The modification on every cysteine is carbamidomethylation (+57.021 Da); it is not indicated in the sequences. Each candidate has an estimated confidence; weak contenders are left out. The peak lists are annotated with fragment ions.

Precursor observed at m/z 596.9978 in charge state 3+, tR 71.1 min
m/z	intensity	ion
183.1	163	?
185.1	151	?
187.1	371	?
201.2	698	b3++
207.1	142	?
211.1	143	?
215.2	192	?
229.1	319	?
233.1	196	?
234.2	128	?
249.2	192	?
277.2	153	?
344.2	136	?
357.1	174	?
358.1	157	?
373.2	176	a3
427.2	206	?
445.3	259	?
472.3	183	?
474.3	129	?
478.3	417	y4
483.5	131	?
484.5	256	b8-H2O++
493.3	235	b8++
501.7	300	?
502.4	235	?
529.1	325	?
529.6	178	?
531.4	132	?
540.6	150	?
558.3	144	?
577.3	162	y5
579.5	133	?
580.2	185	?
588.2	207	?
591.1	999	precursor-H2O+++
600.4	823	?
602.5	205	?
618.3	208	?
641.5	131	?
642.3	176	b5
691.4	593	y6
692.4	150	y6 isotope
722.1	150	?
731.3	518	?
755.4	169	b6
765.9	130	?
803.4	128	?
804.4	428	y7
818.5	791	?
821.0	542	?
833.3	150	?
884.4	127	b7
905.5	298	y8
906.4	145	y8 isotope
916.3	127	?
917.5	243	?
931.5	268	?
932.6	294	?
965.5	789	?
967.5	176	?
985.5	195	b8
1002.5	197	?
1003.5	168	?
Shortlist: {"FRPLQLETINVTMAR": "99%"}
Calculated mass: 1787.9716 Da
Explained intensity: 31%
From protein: ATP-dependent DNA helicase Q1 (Recql, Q9Z129)
Taxon: Mus musculus

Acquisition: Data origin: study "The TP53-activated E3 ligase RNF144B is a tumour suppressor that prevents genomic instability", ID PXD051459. The sample was obtained from Mus musculus. Recorded for this sample: material: oncogene-expressing (E1A, HRas G12V) mouse embryonic fibroblasts; genotype: Rnf144b knockdown (shRNA); medium: DMEM with 10% FBS. Peptides were generated by digestion with trypsin. Instrument and fragmentation method: Orbitrap Eclipse, HCD. The fragment scans are low resolution (about ±0.5 m/z).